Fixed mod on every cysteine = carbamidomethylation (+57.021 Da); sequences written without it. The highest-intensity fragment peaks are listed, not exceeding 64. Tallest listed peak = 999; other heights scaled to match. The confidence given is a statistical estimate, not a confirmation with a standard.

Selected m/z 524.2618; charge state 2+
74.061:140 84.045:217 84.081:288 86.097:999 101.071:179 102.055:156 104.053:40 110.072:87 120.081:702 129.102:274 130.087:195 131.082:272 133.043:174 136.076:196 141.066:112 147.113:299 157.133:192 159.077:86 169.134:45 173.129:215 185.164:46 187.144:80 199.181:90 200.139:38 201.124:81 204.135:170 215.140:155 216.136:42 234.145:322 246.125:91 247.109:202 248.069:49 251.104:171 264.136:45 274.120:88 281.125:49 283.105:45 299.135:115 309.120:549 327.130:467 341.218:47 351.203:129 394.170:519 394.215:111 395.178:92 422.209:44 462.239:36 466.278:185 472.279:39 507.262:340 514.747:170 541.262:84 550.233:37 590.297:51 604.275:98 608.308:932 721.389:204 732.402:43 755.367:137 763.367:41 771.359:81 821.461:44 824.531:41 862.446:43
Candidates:
1. [Gln->pyro-Glu]-QGGTLTLCSK	firm
Modifications: cyclisation to pyroglutamate on the N-terminus; Calculated monoisotopic mass: 1046.5066 Da; Error: +2.3 ppm; Explained intensity: 59%; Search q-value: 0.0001; Protein: human endogenous retrovirus K endopeptidase (gag, Q61213); Residues: 479-488; Protein's organism: Mus musculus; Order not fixed by the main ion series: Q1-T4, L7-C8
Assignments: 86.10: imm L/I, 608.31: y5, 309.12: b4-H2O, 327.13: b4, 507.26: y4, 234.15: y2, 147.11: y1, 84.08: imm K-NH3, 129.10: y1-H2O, 131.08: internal-GT-CO, 84.05: a1, 721.39: y6, 130.09: y1-NH3, 101.07: imm Q, 133.04: imm C(cam), 215.14: internal-TL, 74.06: imm T, 299.14: a4, 141.07: a2, 274.12: internal-LC, 159.08: internal-GT, 541.26: b6, 187.14: internal-TL-CO, 590.30: y5-H2O, 248.07: internal-CS, 216.14: y2-H2O

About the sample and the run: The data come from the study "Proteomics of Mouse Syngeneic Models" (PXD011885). Species sampled: Mus musculus. Sample details: strain: 4T1; tumor type: breast cancer; extract: membrane-enriched fraction. Enzyme: trypsin. The instrument in this experiment was Q Exactive; ions were fragmented by HCD.